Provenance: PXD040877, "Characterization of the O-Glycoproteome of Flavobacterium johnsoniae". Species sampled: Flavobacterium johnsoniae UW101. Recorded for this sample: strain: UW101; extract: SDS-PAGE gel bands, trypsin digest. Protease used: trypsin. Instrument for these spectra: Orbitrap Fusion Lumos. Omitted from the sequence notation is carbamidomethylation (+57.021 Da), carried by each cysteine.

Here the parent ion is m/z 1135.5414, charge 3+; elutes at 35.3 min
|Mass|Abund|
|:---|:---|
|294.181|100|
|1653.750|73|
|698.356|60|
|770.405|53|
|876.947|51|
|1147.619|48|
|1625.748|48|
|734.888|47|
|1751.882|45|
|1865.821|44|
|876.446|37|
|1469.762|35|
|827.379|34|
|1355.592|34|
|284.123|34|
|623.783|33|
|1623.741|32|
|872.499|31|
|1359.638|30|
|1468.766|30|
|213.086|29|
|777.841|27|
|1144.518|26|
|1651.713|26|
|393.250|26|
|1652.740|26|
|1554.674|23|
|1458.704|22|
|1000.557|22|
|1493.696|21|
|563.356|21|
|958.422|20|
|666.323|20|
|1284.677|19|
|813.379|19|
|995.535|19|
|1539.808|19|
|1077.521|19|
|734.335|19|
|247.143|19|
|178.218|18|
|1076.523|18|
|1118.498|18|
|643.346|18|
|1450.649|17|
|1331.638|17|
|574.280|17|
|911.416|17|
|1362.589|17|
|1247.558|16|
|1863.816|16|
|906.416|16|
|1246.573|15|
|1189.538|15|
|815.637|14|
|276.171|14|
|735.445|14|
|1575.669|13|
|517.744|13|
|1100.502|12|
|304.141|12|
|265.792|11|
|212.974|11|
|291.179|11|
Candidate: YKW[+31.9898]SVSGDREDAAGVPDAPSHFQHTAGLVFK
Match probability: 30%
Also possible: none close
Peak identities:
213.086 → internal PD
247.143 → internal VF
276.171 → y(2)-H2O
284.123 → internal PDA
294.181 → y(2)
393.250 → y(3)
563.356 → y(5)
734.335 → internal PSHFQH
734.888 → y(13)^2
735.445 → y(7)
770.405 → y(14)^2
777.841 → b(14)^2
827.379 → b(15)^2
872.499 → y(8)
876.446 → y(16)^2
876.947 → y(16)^2 13C
1000.557 → y(9)
1147.619 → y(10)
1284.677 → y(11)
1355.592 → b(11)
1468.766 → y(13)
1469.762 → y(13) 13C
1539.808 → y(14)
1554.674 → b(14)
1625.748 → a(15)
1653.750 → b(15)
1751.882 → y(16)
1865.821 → b(17)